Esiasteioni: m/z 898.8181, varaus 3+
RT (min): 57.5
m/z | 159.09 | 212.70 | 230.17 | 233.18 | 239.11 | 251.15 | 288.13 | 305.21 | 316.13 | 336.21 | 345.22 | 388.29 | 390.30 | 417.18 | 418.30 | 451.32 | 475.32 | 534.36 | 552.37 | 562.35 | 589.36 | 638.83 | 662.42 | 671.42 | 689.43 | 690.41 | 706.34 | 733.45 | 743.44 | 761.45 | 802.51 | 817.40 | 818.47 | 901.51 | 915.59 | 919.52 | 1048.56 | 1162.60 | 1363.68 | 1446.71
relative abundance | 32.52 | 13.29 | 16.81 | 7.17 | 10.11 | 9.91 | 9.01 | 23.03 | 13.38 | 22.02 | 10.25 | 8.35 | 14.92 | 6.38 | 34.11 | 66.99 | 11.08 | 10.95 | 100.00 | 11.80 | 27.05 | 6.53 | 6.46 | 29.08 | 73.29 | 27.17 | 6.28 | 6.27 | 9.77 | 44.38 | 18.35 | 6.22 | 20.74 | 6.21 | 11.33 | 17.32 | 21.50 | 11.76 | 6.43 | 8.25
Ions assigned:
- 159.09: immonium W
- 239.11: internal HT
- 251.15: internal IH
- 288.13: internal TW
- 305.21: intact tag
- 316.13: internal WE
- 336.21: y3-18^2+
- 345.22: y3^2+
- 390.30: a1
- 417.18: internal TWE
- 418.30: b1
- 451.32: y1
- 475.32: b2
- 534.36: y2-18
- 552.37: y2
- 589.36: b3
- 662.42: a4
- 671.42: y3-18
- 689.43: y3
- 690.41: b4
- 733.45: a5
- 743.44: b5-18
- 761.45: b5
- 802.51: y4
- 818.47: b6
- 901.51: b7-18
- 915.59: y5
- 919.52: b7
- 1048.56: b8
- 1162.60: b9
- 1363.68: b11
- 1446.71: b12-18
Peptide call: [TMTpro]-LGNTAGTENNSTWELIHTK[TMTpro], 99%
PTMs: a TMTpro tag on the N-terminus and a TMTpro tag on K19
Formula: C105[13C]14H190N28[15N]4O38
Theoretical neutral mass: 2693.4270 Da
Precursor error: +2.0 ppm
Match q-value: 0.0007

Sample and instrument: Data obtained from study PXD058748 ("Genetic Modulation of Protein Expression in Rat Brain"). The sample analysed here came from Rattus norvegicus. Conditions of this sample: material: whole brain. Cleavage enzyme: trypsin. Setup: Orbitrap Fusion, HCD.